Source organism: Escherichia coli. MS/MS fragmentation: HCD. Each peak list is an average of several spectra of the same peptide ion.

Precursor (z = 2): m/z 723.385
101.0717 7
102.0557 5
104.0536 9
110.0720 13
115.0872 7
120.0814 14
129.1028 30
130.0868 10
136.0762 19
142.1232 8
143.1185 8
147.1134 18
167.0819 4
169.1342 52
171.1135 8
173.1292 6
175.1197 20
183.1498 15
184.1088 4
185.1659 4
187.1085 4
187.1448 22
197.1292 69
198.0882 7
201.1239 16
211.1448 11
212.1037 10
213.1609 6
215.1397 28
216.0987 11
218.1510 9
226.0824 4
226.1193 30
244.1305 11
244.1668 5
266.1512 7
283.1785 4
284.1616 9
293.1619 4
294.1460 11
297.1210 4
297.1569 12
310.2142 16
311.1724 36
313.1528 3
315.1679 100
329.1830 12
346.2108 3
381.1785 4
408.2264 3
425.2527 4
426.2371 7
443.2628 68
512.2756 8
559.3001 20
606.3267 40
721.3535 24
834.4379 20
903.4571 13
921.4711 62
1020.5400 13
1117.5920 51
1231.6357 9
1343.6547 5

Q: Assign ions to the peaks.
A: imm. Q (101.0717) | y1-H2O (129.1028) | y1-NH3 (130.0868) | imm. Y (136.0762) | y1 (147.1134) | NP-CO internal (184.1088) | VS internal (187.1085) | a2 (187.1448) | b2-H2O (197.1292) | TN-H2O internal (198.0882) | y2-NH3 (201.1239) | NP internal (212.1037) | b2 (215.1397) | TN internal (216.0987) | y2 (218.1510) | PQ internal (226.1193) | PVS-H2O internal (266.1512) | PVS internal (284.1616) | PQA internal (297.1569) | b3-H2O (311.1724) | TNP internal (313.1528) | b3 (329.1830) | y3 (346.2108) | b4-H2O (408.2264) | y4-H2O (425.2527) | b4 (426.2371) | y4 (443.2628) | PVSLD internal (512.2756) | y10++ (559.3001) | y5 (606.3267) | y6 (721.3535) | y7 (834.4379) | y8-H2O (903.4571) | y8 (921.4711) | y9 (1020.5400) | y10 (1117.5920) | y11 (1231.6357)

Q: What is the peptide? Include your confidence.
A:
#1 ITNPVSLDYPQAK, probability 0.99

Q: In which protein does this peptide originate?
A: Sel1-repeat-containing protein YjcO (yjcO, P0AF56), residues 78 to 90.

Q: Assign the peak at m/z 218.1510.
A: The identity of the m/z 218.1510 peak is y2: the last 2 residues (AK), charge 1+.

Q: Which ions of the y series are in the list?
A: y1, y2, y3, y4, y5, y6, y7, y8, y9, y10 and y11.